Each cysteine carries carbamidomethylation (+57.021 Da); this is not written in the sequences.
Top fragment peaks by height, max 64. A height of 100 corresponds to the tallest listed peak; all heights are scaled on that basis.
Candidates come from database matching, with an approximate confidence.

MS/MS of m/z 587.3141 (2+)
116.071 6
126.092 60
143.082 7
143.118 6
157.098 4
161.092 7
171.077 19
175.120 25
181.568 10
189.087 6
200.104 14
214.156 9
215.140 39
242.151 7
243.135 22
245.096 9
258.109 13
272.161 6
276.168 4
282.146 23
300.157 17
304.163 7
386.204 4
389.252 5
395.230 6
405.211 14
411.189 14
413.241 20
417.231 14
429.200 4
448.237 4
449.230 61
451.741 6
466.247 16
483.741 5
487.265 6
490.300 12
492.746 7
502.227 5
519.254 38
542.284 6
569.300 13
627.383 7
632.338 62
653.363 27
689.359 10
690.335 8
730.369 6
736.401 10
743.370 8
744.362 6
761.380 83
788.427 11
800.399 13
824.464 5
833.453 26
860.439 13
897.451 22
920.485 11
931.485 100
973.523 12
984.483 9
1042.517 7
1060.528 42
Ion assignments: Imm-K(ac)-NH3 = 126.092, Imm-K(ac) = 143.118, y1 = 175.120, a2 = 215.140, b2 = 243.135, internal-EK[Acetyl]-CO = 272.161, internal-EK[Acetyl]-H2O = 282.146, internal-EK[Acetyl] = 300.157, y2 = 304.163, b3-H2O = 395.230, y3 = 405.211, internal-EK[Acetyl]E-H2O = 411.189, b3 = 413.241, internal-EK[Acetyl]E = 429.200, y7++ = 466.247, y4-NH3 = 502.227, y4 = 519.254, b4 = 542.284, y5 = 632.338, y6-H2O = 743.370, y6-NH3 = 744.362, y6 = 761.380, y7 = 931.485, y8-H2O = 1042.517, y8 = 1060.528
Putative IDs:
- IEK[Acetyl]ELNTER: high
Calculated monoisotopic mass: 1172.6037 Da; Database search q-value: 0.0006; Observed mass: 1172.614 Da; Residues whose order the peaks leave open: none

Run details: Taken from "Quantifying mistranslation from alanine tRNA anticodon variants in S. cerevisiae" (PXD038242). Organism(s): Saccharomyces cerevisiae. Proteins were proteolysed with trypsin. MS instrument: Orbitrap Eclipse | fragmentation: HCD.